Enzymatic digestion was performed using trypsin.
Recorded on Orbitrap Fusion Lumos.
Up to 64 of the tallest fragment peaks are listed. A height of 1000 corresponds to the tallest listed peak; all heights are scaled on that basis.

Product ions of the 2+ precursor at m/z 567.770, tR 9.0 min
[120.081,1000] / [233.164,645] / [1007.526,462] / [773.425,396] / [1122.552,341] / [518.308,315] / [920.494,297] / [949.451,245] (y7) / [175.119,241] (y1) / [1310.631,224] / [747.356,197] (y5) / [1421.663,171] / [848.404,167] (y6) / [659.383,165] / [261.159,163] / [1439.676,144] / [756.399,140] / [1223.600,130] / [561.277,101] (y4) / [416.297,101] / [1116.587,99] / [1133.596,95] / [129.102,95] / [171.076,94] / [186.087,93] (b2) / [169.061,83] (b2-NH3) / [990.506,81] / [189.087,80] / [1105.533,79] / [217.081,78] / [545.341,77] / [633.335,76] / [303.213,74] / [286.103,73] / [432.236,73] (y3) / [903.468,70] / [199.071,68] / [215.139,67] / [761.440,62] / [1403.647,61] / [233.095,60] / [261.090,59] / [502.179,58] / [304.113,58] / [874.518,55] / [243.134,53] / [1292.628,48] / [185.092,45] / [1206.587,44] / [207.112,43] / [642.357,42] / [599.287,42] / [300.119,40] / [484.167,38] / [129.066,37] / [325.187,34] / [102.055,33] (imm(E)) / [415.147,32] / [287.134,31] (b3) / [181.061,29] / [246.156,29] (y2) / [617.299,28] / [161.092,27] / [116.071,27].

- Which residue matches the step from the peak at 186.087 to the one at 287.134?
  The step is 101.047; threonine (T) has residue mass 101.048 and matches it.

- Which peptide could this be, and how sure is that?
  GQTTWEWAR
ID confidence: very high, 99%
Probable co-eluting peptide: FLESTDSFNNELKR (3+, m/z 567.28): b2 = 261.16, y2 = 303.21, y3 = 416.30, y4 = 545.34, y5 = 659.38, y6 = 773.43, y7 = 920.49, y8 = 1007.53, y9 = 1122.55, y10 = 1223.60, y11 = 1310.63, y12 = 1439.68